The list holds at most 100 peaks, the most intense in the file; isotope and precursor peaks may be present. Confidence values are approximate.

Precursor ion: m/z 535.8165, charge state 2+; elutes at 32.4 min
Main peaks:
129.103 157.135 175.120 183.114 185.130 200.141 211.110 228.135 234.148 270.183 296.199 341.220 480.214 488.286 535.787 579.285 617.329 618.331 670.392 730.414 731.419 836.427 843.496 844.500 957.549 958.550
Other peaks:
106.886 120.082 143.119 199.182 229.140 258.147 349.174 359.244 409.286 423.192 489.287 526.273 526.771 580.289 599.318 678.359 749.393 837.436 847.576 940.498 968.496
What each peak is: 175.120 y1, 359.244 y3, 488.286 y4, 617.329 y5, 730.414 y6, 843.496 y7, 957.549 y8, 228.135 b2, 341.220 b3, 599.318 y5-H2O, 211.110 b2-NH3, 200.141 a2, 157.135 internal-IA-CO, 185.130 internal-IA, 229.140 b2 isotope, 489.287 y4 isotope, 618.331 y5 isotope, 731.419 y6 isotope, 844.500 y7 isotope, 958.550 y8 isotope
Top candidate: INIIEEIAR
Match confidence: 99%
Mods: none; Calculated mass: 1069.6132 Da; Share of listed intensity explained: 69%; Bonds covered: 7 of 8; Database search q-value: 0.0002; From protein: Methyl-accepting chemotaxis protein (C3Y92_00965, A0A4P6HHR0); Location: 439-447; Neutral mass: 1069.618 Da

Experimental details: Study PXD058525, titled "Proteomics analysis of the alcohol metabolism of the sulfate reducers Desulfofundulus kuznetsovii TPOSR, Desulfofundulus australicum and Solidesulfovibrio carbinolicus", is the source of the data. Sample conditions: material: cells; genotype: wild type; treatment: electron donor: ethanol; dose: 20 mM; medium: sulfate basal medium with cobalt and vitamin B12; time: mid-exponential phase. For digestion, trypsin was used. Which instrument and fragmentation? Orbitrap Exploris 480 and HCD.